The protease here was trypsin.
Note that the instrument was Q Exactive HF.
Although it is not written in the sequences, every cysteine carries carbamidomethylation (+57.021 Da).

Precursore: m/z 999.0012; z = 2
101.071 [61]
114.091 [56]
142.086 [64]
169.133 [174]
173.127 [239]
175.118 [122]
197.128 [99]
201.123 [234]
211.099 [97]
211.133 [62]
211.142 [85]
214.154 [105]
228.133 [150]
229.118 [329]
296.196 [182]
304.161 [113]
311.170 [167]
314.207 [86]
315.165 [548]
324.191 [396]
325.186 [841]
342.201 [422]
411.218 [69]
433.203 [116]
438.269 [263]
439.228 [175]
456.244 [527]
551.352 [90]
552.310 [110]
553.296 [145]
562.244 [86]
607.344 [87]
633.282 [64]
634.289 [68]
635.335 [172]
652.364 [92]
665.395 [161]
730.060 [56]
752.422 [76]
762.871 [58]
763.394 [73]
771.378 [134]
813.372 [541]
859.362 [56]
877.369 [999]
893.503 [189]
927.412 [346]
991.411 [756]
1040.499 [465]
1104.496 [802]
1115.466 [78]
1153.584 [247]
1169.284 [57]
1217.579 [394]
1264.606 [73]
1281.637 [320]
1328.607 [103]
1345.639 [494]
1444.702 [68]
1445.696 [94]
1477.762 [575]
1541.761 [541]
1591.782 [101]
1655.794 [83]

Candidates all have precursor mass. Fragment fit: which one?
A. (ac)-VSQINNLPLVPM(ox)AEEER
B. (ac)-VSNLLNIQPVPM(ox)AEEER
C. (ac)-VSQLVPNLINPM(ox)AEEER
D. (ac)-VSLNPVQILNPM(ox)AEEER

Pick D, (ac)-VSLNPVQILNPM(ox)AEEER. For the b and y ions, the match counts are 8 for A, 11 for B, 12 for C and 21 for D.

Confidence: confident
Assignments: 175.12 y1, 304.16 y2, 433.20 y3, 562.24 y4, 633.28 y5, 877.37 y7, 991.41 y8, 1104.50 y9, 1217.58 y10, 1345.64 y11, 1444.70 y12, 1541.76 y13, 771.38 y13(2+), 1655.79 y14, 142.09 b1, 229.12 b2, 342.20 b3, 456.24 b4, 553.30 b5, 652.36 b6, 893.50 b8, 813.37 y7-CH4SO, 859.36 y7-H2O, 927.41 y8-CH4SO, 1040.50 y9-CH4SO, 1153.58 y10-CH4SO, 1281.64 y11-CH4SO, 1328.61 y11-NH3, 1477.76 y13-CH4SO, 762.87 y13-NH3(2+), 324.19 b3-H2O, 635.34 b6-NH3, 763.39 b7-NH3, 114.09 a1, 201.12 a2, 314.21 a3, 169.13 internal-PV-CO, 197.13 internal-PV, 228.13 internal-LN, 311.17 internal-NPV, 315.17 internal-SLN, 325.19 internal-LNP, 438.27 internal-PVQI, 439.23 internal-NPVQ, 551.35 internal-PVQIL, 665.40 internal-PVQILN, 101.07 Q immonium, 1445.70 y12 M+1